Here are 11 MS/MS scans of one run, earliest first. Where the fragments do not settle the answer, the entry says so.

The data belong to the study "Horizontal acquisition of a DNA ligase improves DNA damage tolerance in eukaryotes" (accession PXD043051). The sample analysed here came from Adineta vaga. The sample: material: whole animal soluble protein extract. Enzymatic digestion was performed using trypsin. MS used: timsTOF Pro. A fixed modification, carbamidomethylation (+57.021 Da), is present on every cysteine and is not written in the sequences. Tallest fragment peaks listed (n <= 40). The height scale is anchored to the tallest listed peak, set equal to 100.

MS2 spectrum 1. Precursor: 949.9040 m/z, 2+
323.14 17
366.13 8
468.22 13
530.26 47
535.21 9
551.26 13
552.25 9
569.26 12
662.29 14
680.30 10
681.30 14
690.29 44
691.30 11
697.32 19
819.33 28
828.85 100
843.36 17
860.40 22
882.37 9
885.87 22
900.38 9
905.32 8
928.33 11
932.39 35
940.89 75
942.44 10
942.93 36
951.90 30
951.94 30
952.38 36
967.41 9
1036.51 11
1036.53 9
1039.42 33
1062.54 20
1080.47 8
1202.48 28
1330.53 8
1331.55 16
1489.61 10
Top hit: (-17.03)-QNNAGTKYGYECPEER
Posterior probability: 90%
Competing matches: none in contention
Modifications: cyclisation to pyroglutamate on the N-terminus
Formula: C79H115N23O30S
Monoisotopic mass: 1897.7901 Da
Mass error: +1.8 ppm
Backbone bonds with an ion: 5 of 15
Fragment assignments:
323.14 17 unassigned
366.13 8 unassigned
468.22 13 unassigned
530.26 47 y4
535.21 9 unassigned
551.26 13 unassigned
552.25 9 unassigned
569.26 12 unassigned
662.29 14 unassigned
680.30 10 b7-NH3
681.30 14 unassigned
690.29 44 y5
691.30 11 unassigned
697.32 19 b7
819.33 28 y6
828.85 100 y14-NH3++
843.36 17 b8-NH3
860.40 22 b8
882.37 9 unassigned
885.87 22 y15-NH3++
900.38 9 b9-NH3
905.32 8 unassigned
928.33 11 unassigned
932.39 35 unassigned
940.89 75 prec-H2O++
942.44 10 unassigned
942.93 36 unassigned
951.90 30 unassigned
951.94 30 unassigned
952.38 36 unassigned
967.41 9 unassigned
1036.51 11 unassigned
1036.53 9 unassigned
1039.42 33 y8
1062.54 20 unassigned
1080.47 8 b10
1202.48 28 y9
1330.53 8 unassigned
1331.55 16 unassigned
1489.61 10 unassigned

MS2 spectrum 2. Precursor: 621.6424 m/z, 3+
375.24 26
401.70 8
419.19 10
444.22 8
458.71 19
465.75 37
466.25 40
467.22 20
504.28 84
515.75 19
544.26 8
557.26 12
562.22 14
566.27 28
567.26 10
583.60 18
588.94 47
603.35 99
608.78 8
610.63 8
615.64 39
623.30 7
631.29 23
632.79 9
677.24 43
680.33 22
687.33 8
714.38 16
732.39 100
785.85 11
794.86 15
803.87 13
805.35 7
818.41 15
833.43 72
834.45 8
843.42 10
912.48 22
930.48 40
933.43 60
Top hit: KKPEGYDDPTEVESIR
Posterior probability: 99%
Competing matches: none in contention
Modifications: none
Formula: C80H127N21O30
Monoisotopic mass: 1861.9058 Da
Mass error: -0.2 ppm
Backbone bonds with an ion: 8 of 15
Fragment assignments:
375.24 26 y3
401.70 8 unassigned
419.19 10 unassigned
444.22 8 unassigned
458.71 19 unassigned
465.75 37 y8++
466.25 40 y8++ isotope
467.22 20 b8++
504.28 84 y4
515.75 19 b9++
544.26 8 unassigned
557.26 12 b10-H2O++
562.22 14 internal PEGYD
566.27 28 b10++
567.26 10 unassigned
583.60 18 unassigned
588.94 47 unassigned
603.35 99 y5
608.78 8 unassigned
610.63 8 unassigned
615.64 39 prec-H2O+++
623.30 7 unassigned
631.29 23 unassigned
632.79 9 unassigned
677.24 43 internal PEGYDD
680.33 22 b12++
687.33 8 unassigned
714.38 16 y6-H2O
732.39 100 y6
785.85 11 unassigned
794.86 15 y14-H2O++
803.87 13 y14++
805.35 7 unassigned
818.41 15 b7
833.43 72 y7
834.45 8 unassigned
843.42 10 unassigned
912.48 22 y8-H2O
930.48 40 y8
933.43 60 b8

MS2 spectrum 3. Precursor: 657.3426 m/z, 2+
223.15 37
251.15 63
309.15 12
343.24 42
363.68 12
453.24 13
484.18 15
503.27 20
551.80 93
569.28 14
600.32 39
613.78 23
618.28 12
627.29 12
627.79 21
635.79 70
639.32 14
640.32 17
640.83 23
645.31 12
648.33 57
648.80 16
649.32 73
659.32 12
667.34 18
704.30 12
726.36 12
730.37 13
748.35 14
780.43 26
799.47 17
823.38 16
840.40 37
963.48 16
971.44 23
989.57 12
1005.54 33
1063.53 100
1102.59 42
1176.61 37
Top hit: HLTTLCNMPVK
Posterior probability: 99%
Competing matches: none in contention
Modifications: only the fixed ones
Formula: C56H96N16O16S2
Monoisotopic mass: 1312.6632 Da
Mass error: +5.7 ppm
Backbone bonds with an ion: 7 of 10
Fragment assignments:
223.15 37 a2
251.15 63 b2
309.15 12 unassigned
343.24 42 y3
363.68 12 b6++
453.24 13 b4
484.18 15 unassigned
503.27 20 unassigned
551.80 93 unassigned
569.28 14 unassigned
600.32 39 unassigned
613.78 23 unassigned
618.28 12 unassigned
627.29 12 unassigned
627.79 21 unassigned
635.79 70 unassigned
639.32 14 unassigned
640.32 17 unassigned
640.83 23 unassigned
645.31 12 unassigned
648.33 57 prec-H2O++
648.80 16 unassigned
649.32 73 unassigned
659.32 12 unassigned
667.34 18 unassigned
704.30 12 unassigned
726.36 12 b6
730.37 13 unassigned
748.35 14 y6
780.43 26 unassigned
799.47 17 unassigned
823.38 16 b7-NH3
840.40 37 b7
963.48 16 unassigned
971.44 23 b8
989.57 12 unassigned
1005.54 33 unassigned
1063.53 100 y9
1102.59 42 unassigned
1176.61 37 y10

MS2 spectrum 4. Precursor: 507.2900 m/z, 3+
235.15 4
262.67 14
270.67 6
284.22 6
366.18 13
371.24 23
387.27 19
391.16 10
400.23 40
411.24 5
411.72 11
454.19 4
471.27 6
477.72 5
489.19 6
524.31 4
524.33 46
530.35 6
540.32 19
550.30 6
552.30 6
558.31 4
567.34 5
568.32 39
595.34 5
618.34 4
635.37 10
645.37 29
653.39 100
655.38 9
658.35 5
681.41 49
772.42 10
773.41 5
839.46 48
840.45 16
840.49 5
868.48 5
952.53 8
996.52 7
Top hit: RKDPALWEHVLR
Posterior probability: 99%
Competing matches: none in contention
Modifications: none
Formula: C69H110N22O17
Monoisotopic mass: 1518.8419 Da
Mass error: +4.1 ppm
Backbone bonds with an ion: 7 of 11
Fragment assignments:
235.15 4 unassigned
262.67 14 y4++
270.67 6 unassigned
284.22 6 unassigned
366.18 13 internal EHV
371.24 23 unassigned
387.27 19 y3
391.16 10 unassigned
400.23 40 b3
411.24 5 unassigned
411.72 11 y6-NH3++
454.19 4 unassigned
471.27 6 unassigned
477.72 5 unassigned
489.19 6 unassigned
524.31 4 unassigned
524.33 46 y4
530.35 6 unassigned
540.32 19 unassigned
550.30 6 b5-H2O
552.30 6 y9-NH3++
558.31 4 unassigned
567.34 5 unassigned
568.32 39 b5
595.34 5 unassigned
618.34 4 y10++
635.37 10 y5-H2O
645.37 29 unassigned
653.39 100 y5
655.38 9 unassigned
658.35 5 unassigned
681.41 49 b6
772.42 10 unassigned
773.41 5 unassigned
839.46 48 y6
840.45 16 unassigned
840.49 5 unassigned
868.48 5 unassigned
952.53 8 y7
996.52 7 b8

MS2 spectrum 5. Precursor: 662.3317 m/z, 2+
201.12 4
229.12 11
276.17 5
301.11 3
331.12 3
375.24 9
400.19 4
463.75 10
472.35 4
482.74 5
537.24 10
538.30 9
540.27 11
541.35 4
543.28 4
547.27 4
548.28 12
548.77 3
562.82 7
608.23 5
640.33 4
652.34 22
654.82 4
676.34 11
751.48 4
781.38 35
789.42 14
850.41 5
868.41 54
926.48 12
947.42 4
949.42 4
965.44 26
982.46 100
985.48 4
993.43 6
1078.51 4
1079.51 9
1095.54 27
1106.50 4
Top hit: DLLNSENYVTR
Posterior probability: 99%
Competing matches: none in contention
Modifications: none
Formula: C56H90N16O21
Monoisotopic mass: 1322.6466 Da
Mass error: +1.7 ppm
Backbone bonds with an ion: 8 of 10
Fragment assignments:
201.12 4 a2
229.12 11 b2
276.17 5 y2
301.11 3 unassigned
331.12 3 internal NSE
375.24 9 y3
400.19 4 unassigned
463.75 10 unassigned
472.35 4 unassigned
482.74 5 unassigned
537.24 10 unassigned
538.30 9 y4
540.27 11 unassigned
541.35 4 unassigned
543.28 4 b5
547.27 4 unassigned
548.28 12 y9++
548.77 3 unassigned
562.82 7 unassigned
608.23 5 unassigned
640.33 4 unassigned
652.34 22 y5
654.82 4 unassigned
676.34 11 unassigned
751.48 4 unassigned
781.38 35 y6
789.42 14 unassigned
850.41 5 y7-H2O
868.41 54 y7
926.48 12 unassigned
947.42 4 unassigned
949.42 4 b8
965.44 26 y8-NH3
982.46 100 y8
985.48 4 unassigned
993.43 6 unassigned
1078.51 4 y9-NH3
1079.51 9 unassigned
1095.54 27 y9
1106.50 4 unassigned

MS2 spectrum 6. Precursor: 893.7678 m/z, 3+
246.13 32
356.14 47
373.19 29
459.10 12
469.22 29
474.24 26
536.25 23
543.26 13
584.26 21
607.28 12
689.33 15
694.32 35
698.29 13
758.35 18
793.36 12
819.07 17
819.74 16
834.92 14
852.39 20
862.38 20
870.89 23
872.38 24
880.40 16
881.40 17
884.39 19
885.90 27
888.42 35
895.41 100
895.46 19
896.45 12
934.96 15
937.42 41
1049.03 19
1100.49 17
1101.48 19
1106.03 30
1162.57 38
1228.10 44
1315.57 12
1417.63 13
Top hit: AHM(+15.99)IDNIAEHLQQCTDQDIVRR
Posterior probability: 85%
Competing matches: other (prob. 15%)
Modifications: oxidation on M3
Formula: C109H179N37O38S2
Monoisotopic mass: 2678.2653 Da
Mass error: +6.1 ppm
Backbone bonds with an ion: 7 of 21
Fragment assignments:
246.13 32 unassigned
356.14 47 b3
373.19 29 unassigned
459.10 12 unassigned
469.22 29 b4
474.24 26 unassigned
536.25 23 unassigned
543.26 13 unassigned
584.26 21 b5
607.28 12 unassigned
689.33 15 unassigned
694.32 35 unassigned
698.29 13 b6
758.35 18 unassigned
793.36 12 b7-H2O
819.07 17 unassigned
819.74 16 unassigned
834.92 14 y13++
852.39 20 unassigned
862.38 20 unassigned
870.89 23 unassigned
872.38 24 unassigned
880.40 16 unassigned
881.40 17 unassigned
884.39 19 unassigned
885.90 27 unassigned
888.42 35 unassigned
895.41 100 unassigned
895.46 19 unassigned
896.45 12 unassigned
934.96 15 y15++
937.42 41 unassigned
1049.03 19 unassigned
1100.49 17 unassigned
1101.48 19 unassigned
1106.03 30 y18++
1162.57 38 y9
1228.10 44 unassigned
1315.57 12 unassigned
1417.63 13 unassigned

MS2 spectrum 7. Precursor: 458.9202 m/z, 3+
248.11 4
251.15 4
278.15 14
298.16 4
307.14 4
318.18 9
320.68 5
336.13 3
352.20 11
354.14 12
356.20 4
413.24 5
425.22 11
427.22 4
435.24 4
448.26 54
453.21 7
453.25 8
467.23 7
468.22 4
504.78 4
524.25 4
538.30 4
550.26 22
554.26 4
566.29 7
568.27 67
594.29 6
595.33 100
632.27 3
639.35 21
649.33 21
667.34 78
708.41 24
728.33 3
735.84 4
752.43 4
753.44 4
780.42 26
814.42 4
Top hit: TIHTDVLFGLMK
Posterior probability: 99%
Competing matches: none in contention
Modifications: none
Formula: C63H103N15O17S
Monoisotopic mass: 1373.7377 Da
Mass error: +0.8 ppm
Backbone bonds with an ion: 7 of 11
Fragment assignments:
248.11 4 unassigned
251.15 4 internal IH
278.15 14 y2
298.16 4 y5++
307.14 4 unassigned
318.18 9 internal LFG
320.68 5 unassigned
336.13 3 internal HTD-H2O
352.20 11 b3
354.14 12 internal HTD
356.20 4 unassigned
413.24 5 unassigned
425.22 11 unassigned
427.22 4 unassigned
435.24 4 b4-H2O
448.26 54 y4
453.21 7 internal HTDV
453.25 8 b4
467.23 7 unassigned
468.22 4 unassigned
504.78 4 unassigned
524.25 4 unassigned
538.30 4 unassigned
550.26 22 b5-H2O
554.26 4 unassigned
566.29 7 unassigned
568.27 67 b5
594.29 6 unassigned
595.33 100 y5
632.27 3 unassigned
639.35 21 a6
649.33 21 b6-H2O
667.34 78 b6
708.41 24 y6
728.33 3 unassigned
735.84 4 unassigned
752.43 4 a7
753.44 4 unassigned
780.42 26 b7
814.42 4 unassigned

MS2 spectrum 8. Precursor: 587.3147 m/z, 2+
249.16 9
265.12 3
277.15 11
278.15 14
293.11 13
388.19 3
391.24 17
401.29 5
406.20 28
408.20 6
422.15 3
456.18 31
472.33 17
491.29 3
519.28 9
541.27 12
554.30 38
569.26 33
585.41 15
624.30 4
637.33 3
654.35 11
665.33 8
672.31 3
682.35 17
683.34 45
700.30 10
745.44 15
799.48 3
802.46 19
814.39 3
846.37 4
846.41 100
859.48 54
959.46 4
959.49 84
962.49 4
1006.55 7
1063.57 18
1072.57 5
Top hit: TLIYEYLMK
Posterior probability: 99%
Competing matches: none in contention
Modifications: none
Formula: C56H88N10O15S
Monoisotopic mass: 1172.6151 Da
Mass error: -0.2 ppm
Backbone bonds with an ion: 7 of 8
Fragment assignments:
249.16 9 internal IY-CO
265.12 3 internal YE-CO
277.15 11 internal IY
278.15 14 y2
293.11 13 internal YE
388.19 3 internal IYE-H2O
391.24 17 y3
401.29 5 unassigned
406.20 28 internal IYE
408.20 6 internal YLM
422.15 3 unassigned
456.18 31 internal YEY
472.33 17 unassigned
491.29 3 b4
519.28 9 internal LIYE
541.27 12 unassigned
554.30 38 y4
569.26 33 internal IYEY
585.41 15 unassigned
624.30 4 unassigned
637.33 3 unassigned
654.35 11 unassigned
665.33 8 y5-H2O
672.31 3 unassigned
682.35 17 unassigned
683.34 45 y5
700.30 10 unassigned
745.44 15 unassigned
799.48 3 unassigned
802.46 19 unassigned
814.39 3 unassigned
846.37 4 unassigned
846.41 100 y6
859.48 54 unassigned
959.46 4 unassigned
959.49 84 y7
962.49 4 unassigned
1006.55 7 unassigned
1063.57 18 unassigned
1072.57 5 y8

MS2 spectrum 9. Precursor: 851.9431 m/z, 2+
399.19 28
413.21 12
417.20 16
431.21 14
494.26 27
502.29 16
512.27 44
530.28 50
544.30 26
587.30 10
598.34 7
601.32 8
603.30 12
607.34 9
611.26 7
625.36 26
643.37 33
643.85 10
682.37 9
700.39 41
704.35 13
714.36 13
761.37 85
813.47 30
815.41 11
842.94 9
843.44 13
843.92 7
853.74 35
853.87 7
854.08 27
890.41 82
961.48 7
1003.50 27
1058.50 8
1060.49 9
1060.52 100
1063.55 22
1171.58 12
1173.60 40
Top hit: VDTTLLGIEGTNWQR
Posterior probability: 98%
Competing matches: none in contention
Modifications: none
Formula: C74H119N21O25
Monoisotopic mass: 1701.8686 Da
Mass error: +1.8 ppm
Backbone bonds with an ion: 8 of 14
Fragment assignments:
399.19 28 b4-H2O
413.21 12 unassigned
417.20 16 b4
431.21 14 internal DTTL
494.26 27 unassigned
502.29 16 a5
512.27 44 b5-H2O
530.28 50 b5
544.30 26 unassigned
587.30 10 y10++
598.34 7 unassigned
601.32 8 unassigned
603.30 12 y4
607.34 9 unassigned
611.26 7 unassigned
625.36 26 b6-H2O
643.37 33 b6
643.85 10 y11++
682.37 9 unassigned
700.39 41 b7
704.35 13 y5
714.36 13 unassigned
761.37 85 y6
813.47 30 b8
815.41 11 unassigned
842.94 9 prec-H2O++
843.44 13 prec-H2O++ isotope
843.92 7 unassigned
853.74 35 unassigned
853.87 7 unassigned
854.08 27 unassigned
890.41 82 y7
961.48 7 unassigned
1003.50 27 y8
1058.50 8 unassigned
1060.49 9 unassigned
1060.52 100 y9
1063.55 22 unassigned
1171.58 12 unassigned
1173.60 40 y10

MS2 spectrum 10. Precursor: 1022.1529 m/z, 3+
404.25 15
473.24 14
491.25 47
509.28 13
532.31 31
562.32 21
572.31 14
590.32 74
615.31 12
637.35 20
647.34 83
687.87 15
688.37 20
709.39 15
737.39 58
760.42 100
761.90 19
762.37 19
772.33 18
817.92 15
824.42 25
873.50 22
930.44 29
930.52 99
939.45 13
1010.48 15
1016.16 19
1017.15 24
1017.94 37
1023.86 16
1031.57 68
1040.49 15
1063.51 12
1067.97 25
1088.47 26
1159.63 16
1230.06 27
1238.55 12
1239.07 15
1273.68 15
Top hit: TLFEVFSDTEENMFTNQTGIIDQSGLK
Posterior probability: 99%
Competing matches: none in contention
Modifications: none
Formula: C134H206N32O48S
Monoisotopic mass: 3063.4383 Da
Mass error: -0.5 ppm
Backbone bonds with an ion: 16 of 26
Fragment assignments:
404.25 15 y4
473.24 14 b4-H2O
491.25 47 b4
509.28 13 unassigned
532.31 31 y5
562.32 21 a5
572.31 14 b5-H2O
590.32 74 b5
615.31 12 unassigned
637.35 20 y12++
647.34 83 y6
687.87 15 y13++
688.37 20 unassigned
709.39 15 a6
737.39 58 b6
760.42 100 y7
761.90 19 unassigned
762.37 19 unassigned
772.33 18 unassigned
817.92 15 y15-H2O++
824.42 25 b7
873.50 22 y8
930.44 29 unassigned
930.52 99 y9
939.45 13 b8
1010.48 15 unassigned
1016.16 19 prec-H2O+++
1017.15 24 unassigned
1017.94 37 unassigned
1023.86 16 unassigned
1031.57 68 y10
1040.49 15 b9
1063.51 12 y19++
1067.97 25 unassigned
1088.47 26 unassigned
1159.63 16 y11
1230.06 27 unassigned
1238.55 12 unassigned
1239.07 15 unassigned
1273.68 15 y12

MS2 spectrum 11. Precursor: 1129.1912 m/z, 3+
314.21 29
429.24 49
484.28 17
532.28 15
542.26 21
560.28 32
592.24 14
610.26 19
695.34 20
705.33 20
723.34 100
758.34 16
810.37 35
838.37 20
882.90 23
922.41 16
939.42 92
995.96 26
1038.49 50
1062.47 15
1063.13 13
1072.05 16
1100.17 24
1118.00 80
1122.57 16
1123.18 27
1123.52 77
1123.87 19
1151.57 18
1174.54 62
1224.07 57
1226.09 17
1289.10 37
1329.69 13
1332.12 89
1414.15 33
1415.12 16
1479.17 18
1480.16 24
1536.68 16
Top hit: SLIDMYSEVLDELNDYDTNYNIQDHLPR
Posterior probability: 50%
Competing matches: SLIDMYSEVLDELNEYDTNYNVQDHLPR (prob. 40%)
Fragment assignments (best match):
314.21 29 b3
429.24 49 b4
484.28 17 unassigned
532.28 15 a5
542.26 21 b5-H2O
560.28 32 b5
592.24 14 unassigned
610.26 19 unassigned
695.34 20 a6
705.33 20 b6-H2O
723.34 100 b6
758.34 16 unassigned
810.37 35 b7
838.37 20 unassigned
882.90 23 unassigned
922.41 16 unassigned
939.42 92 b8
995.96 26 y16++
1038.49 50 b9
1062.47 15 unassigned
1063.13 13 unassigned
1072.05 16 unassigned
1100.17 24 unassigned
1118.00 80 y18++
1122.57 16 unassigned
1123.18 27 prec-H2O+++
1123.52 77 prec-NH3+++
1123.87 19 unassigned
1151.57 18 b10
1174.54 62 y19++
1224.07 57 y20++
1226.09 17 unassigned
1289.10 37 unassigned
1329.69 13 unassigned
1332.12 89 y22++
1414.15 33 unassigned
1415.12 16 unassigned
1479.17 18 y24++
1480.16 24 unassigned
1536.68 16 y25++